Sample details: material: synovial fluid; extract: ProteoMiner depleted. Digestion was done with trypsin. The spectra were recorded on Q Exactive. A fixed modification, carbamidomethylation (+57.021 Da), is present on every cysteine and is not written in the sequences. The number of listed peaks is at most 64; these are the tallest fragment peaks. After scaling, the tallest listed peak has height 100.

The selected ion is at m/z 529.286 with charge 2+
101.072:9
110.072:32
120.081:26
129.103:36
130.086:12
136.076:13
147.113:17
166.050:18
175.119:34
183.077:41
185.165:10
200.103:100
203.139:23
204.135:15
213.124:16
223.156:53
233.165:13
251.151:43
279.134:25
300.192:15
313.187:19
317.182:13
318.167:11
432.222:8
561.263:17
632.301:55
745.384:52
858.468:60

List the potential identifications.
AQLLAEQER
Match probability: 99%

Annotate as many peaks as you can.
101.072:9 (imm(Q))
110.072:32 (?)
120.081:26 (?)
129.103:36 (?)
130.086:12 (?)
136.076:13 (?)
147.113:17 (?)
166.050:18 (?)
175.119:34 (y1)
183.077:41 (b2-17)
185.165:10 (?)
200.103:100 (b2)
203.139:23 (?)
204.135:15 (?)
213.124:16 (?)
223.156:53 (?)
233.165:13 (?)
251.151:43 (?)
279.134:25 (?)
300.192:15 (?)
313.187:19 (b3)
317.182:13 (?)
318.167:11 (?)
432.222:8 (y3)
561.263:17 (y4)
632.301:55 (y5)
745.384:52 (y6)
858.468:60 (y7)

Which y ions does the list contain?
y1, y3, y4, y5, y6 and y7.